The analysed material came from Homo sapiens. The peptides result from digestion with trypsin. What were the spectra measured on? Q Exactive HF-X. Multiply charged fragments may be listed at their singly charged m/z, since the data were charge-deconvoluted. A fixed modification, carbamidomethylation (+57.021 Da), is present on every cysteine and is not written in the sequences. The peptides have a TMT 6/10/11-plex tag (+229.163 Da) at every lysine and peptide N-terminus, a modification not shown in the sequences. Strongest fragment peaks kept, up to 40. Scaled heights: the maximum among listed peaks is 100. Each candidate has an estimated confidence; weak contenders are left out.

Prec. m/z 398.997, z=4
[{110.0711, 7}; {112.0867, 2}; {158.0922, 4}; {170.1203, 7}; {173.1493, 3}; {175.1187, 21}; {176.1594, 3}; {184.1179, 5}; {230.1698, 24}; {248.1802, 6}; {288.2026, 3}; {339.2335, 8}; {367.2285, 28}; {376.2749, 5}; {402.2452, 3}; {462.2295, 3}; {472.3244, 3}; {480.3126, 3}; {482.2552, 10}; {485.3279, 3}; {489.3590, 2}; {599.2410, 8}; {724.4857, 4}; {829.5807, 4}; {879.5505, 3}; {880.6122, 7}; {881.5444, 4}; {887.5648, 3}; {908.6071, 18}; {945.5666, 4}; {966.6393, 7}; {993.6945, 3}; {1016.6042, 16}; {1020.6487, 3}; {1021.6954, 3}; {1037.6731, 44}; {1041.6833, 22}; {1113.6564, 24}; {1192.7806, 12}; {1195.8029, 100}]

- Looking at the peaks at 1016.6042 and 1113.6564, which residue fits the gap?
  Here the gap is 97.0522, a match for proline (P) with its residue mass of 97.0528.

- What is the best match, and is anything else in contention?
  1. HIPANRGEIK - 99%

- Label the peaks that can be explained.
  367.2285 = b1 | 230.1698 = cleaved tag | 1113.6564 = y8 | 1016.6042 = y7 | 339.2335 = a1 | 110.0711 = H immonium | 184.1179 = b1++ | 376.2749 = y1 | 945.5666 = y6 | 480.3126 = b2 | 112.0867 = R-NH3 immonium | 489.3590 = y2

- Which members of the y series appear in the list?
  y1, y2, y6, y7 and y8.

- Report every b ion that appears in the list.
  b1 and b2.

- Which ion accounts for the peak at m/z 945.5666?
  m/z 945.5666 represents y6, namely the last 6 residues (NRGEIK), charge 1+.

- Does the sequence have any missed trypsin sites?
  Yes, 1; the enzyme did not cut after R6.